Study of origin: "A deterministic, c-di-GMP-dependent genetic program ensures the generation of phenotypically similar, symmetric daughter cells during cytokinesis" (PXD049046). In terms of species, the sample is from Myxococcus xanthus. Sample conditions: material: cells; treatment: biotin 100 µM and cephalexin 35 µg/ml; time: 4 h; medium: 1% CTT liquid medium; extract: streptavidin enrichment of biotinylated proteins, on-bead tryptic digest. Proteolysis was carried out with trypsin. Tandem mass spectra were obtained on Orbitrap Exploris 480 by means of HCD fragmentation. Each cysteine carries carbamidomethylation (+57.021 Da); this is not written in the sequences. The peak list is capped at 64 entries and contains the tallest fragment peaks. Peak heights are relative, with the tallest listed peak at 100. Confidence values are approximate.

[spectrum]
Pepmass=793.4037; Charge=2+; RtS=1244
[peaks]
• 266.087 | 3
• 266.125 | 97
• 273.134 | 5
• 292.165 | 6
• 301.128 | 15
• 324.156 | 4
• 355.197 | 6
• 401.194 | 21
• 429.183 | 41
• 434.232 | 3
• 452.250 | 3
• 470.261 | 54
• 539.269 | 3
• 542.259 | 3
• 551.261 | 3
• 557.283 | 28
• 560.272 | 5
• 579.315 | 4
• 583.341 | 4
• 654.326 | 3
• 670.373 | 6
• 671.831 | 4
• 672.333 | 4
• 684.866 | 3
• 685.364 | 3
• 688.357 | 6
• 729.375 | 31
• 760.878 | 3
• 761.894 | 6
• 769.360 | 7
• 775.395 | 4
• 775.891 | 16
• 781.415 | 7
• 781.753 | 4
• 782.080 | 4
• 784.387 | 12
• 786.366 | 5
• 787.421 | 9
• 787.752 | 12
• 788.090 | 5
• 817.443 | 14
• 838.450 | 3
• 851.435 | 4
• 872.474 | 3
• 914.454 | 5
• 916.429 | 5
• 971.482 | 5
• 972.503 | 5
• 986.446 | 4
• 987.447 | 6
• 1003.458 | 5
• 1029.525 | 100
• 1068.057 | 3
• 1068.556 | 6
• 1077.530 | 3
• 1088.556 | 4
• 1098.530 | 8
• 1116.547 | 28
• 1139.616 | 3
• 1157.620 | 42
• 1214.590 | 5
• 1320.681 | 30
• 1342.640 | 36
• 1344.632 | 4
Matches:
#1 GAHYKPDFSLPEPK (99%)
Modifications: none
Molecular formula: C74H108N18O21
Theoretical neutral mass: 1584.7936 Da
Precursor mass error: -0.5 ppm
Explained intensity: 79%
Bonds covered: 9 of 13
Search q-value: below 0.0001
Precursor neutral mass: 1584.793 Da
Peak assignments: 266.125 -> b3; 273.134 -> internal HY-CO; 292.165 -> internal YK; 301.128 -> internal HY; 324.156 -> internal PEP; 355.197 -> y3-H2O; 401.194 -> a4; 429.183 -> b4; 452.250 -> y4-H2O; 470.261 -> y4; 539.269 -> b5-H2O; 557.283 -> b5; 560.272 -> internal PDFSL; 579.315 -> y10^2; 583.341 -> y5; 670.373 -> y6; 671.831 -> b12^2; 672.333 -> b12^2 M+1; 729.375 -> y12^2; 769.360 -> b7; 817.443 -> y7; 914.454 -> y8-H2O; 916.429 -> b8; 1003.458 -> b9; 1029.525 -> y9; 1088.556 -> a10; 1098.530 -> b10-H2O; 1116.547 -> b10; 1139.616 -> y10-H2O; 1157.620 -> y10; 1320.681 -> y11; 1342.640 -> b12